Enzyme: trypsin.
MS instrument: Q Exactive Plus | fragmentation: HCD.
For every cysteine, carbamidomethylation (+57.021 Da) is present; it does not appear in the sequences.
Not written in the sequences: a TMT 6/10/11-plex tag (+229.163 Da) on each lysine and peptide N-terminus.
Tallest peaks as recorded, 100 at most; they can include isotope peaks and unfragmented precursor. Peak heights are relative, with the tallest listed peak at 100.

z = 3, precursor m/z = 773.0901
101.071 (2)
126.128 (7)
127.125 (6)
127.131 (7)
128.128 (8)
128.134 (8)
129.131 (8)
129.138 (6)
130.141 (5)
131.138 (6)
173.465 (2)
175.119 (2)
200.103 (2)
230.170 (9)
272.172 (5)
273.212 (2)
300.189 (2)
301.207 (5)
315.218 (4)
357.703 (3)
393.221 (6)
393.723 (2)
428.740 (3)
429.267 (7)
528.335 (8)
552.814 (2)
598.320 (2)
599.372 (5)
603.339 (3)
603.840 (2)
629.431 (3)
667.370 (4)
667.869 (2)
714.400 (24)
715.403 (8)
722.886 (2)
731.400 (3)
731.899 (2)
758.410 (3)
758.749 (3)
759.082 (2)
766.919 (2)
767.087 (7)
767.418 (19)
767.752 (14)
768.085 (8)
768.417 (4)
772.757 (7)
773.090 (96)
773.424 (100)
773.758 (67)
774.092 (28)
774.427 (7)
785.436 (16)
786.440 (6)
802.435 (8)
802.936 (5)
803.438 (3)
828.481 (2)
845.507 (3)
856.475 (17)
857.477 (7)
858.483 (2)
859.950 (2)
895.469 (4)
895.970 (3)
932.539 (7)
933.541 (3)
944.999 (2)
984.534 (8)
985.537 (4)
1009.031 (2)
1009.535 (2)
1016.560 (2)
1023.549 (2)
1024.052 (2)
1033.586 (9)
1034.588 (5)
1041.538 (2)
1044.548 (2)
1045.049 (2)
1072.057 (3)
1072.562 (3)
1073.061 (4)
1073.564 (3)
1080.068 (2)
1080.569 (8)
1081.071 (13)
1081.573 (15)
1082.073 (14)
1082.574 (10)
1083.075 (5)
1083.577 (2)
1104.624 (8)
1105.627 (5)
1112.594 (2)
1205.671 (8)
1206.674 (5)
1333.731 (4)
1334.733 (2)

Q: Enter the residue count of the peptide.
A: Length: 18 residues.

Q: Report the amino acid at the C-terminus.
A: Arginine, symbol R.

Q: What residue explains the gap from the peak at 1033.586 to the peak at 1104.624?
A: That is a gap of 71.038, so it matches alanine (A) (residue mass 71.037).

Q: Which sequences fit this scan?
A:
- AQVADAAQQTATSSEKPR, 0.99

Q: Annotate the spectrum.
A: 101.071: immonium Q; 126.128: reporter ion; 127.125: reporter ion; 127.131: reporter ion; 128.128: reporter ion; 128.134: reporter ion; 129.131: reporter ion; 129.138: reporter ion; 130.141: reporter ion; 131.138: reporter ion; 175.119: y1; 200.103: int. AQ; 230.170: intact tag; 272.172: y2; 273.212: a1; 301.207: b1; 315.218: y3^2; 429.267: b2; 528.335: b3; 552.814: y8^2; 599.372: b4; 603.339: y9^2; 603.840: y9^2 iso1; 629.431: y3; 667.370: y10^2; 667.869: y10^2 iso1; 714.400: b5; 715.403: b5 iso1; 722.886: y11-NH3^2; 731.400: y11^2; 731.899: y11^2 iso1; 758.410: y12-NH3^2; 766.919: y12^2; 767.087: prec-H2O^3; 767.418: prec-NH3^3; 767.752: prec-NH3^3 iso1; 768.085: prec-NH3^3 iso2; 768.417: prec-NH3^3 iso3; 773.090: prec^3; 773.424: prec^3 iso1; 773.758: prec^3 iso2; 774.092: prec^3 iso3; 785.436: b6; 786.440: b6 iso1; 802.435: y13^2; 802.936: y13^2 iso1; 803.438: y13^2 iso2; 828.481: y5-NH3; 845.507: y5; 856.475: b7; 857.477: b7 iso1; 858.483: b7 iso2; 859.950: y14^2; 895.469: y15^2; 895.970: y15^2 iso1; 932.539: y6; 933.541: y6 iso1; 944.999: y16^2; 984.534: b8; 985.537: b8 iso1; 1009.031: y17^2; 1009.535: y17^2 iso1; 1016.560: y7-NH3; 1023.549: b16^2; 1024.052: b16^2 iso1; 1033.586: y7; 1034.588: y7 iso1; 1104.624: y8; 1105.627: y8 iso1; 1112.594: b9; 1205.671: y9; 1206.674: y9 iso1; 1333.731: y10; 1334.733: y10 iso1